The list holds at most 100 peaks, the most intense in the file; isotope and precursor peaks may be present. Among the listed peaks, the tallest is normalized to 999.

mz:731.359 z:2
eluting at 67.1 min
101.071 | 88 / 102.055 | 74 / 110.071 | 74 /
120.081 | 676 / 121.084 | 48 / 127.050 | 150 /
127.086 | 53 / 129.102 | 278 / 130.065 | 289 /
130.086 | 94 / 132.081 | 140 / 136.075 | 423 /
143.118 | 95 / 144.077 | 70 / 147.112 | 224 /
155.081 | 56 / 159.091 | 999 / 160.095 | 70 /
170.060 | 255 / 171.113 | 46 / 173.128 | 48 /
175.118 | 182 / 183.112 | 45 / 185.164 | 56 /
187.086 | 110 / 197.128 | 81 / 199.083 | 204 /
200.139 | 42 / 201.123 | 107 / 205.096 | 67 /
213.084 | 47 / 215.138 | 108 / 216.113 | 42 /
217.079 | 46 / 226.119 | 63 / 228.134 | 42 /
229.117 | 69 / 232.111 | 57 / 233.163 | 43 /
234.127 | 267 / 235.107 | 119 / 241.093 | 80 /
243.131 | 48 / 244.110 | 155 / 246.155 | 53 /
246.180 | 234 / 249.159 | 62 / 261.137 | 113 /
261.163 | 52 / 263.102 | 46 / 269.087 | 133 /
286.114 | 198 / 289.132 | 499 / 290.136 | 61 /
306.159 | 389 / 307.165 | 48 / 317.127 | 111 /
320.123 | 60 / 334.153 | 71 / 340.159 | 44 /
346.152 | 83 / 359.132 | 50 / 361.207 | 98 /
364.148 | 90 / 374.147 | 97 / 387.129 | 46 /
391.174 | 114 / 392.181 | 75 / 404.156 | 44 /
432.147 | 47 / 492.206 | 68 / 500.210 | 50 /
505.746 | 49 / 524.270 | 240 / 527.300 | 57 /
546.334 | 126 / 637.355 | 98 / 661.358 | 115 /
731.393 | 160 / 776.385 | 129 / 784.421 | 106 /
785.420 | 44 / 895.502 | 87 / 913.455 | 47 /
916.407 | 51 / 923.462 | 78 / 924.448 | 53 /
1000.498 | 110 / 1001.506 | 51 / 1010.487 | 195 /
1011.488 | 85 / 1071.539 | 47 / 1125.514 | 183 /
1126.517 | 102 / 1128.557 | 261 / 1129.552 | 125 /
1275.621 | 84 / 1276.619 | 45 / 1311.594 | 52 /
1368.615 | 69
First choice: WFGASEFIYDVK (99%)
Modified residues: none; Molecular formula: C72H96N14O19; Calculated mass: 1460.6976 Da; Matched intensity: 43%; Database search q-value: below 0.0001; Protein: GUN4-like domain-containing protein (PTTT1_LOCUS35405, A0A8J9TSA2); Taxon: Phaeodactylum tricornutum; Neutral mass: 1460.703 Da
Marked peaks: imm E 102.06, imm F 120.08, imm F isotope 121.08, y1-H2O 129.10, y1-NH3 130.09, imm Y 136.08, y1 147.11, imm W 159.09, imm W isotope 160.10, y2 246.18, a2 306.16, a2 isotope 307.17, b2 334.15, y3 361.21, int. SEF 364.15, b3 391.17, int. IYD 392.18, y4 524.27, y5 637.36, y6 784.42, y6 isotope 785.42, y7 913.46, y8 1000.50, y8 isotope 1001.51, y9 1071.54, y10 1128.56, y10 isotope 1129.55, y11 1275.62, y11 isotope 1276.62

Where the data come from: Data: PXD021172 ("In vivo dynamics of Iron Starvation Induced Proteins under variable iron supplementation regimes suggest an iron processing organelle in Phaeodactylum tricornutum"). organism=Phaeodactylum tricornutum. The sample: material: cells. Proteolysis: trypsin. Which instrument? Q Exactive Plus.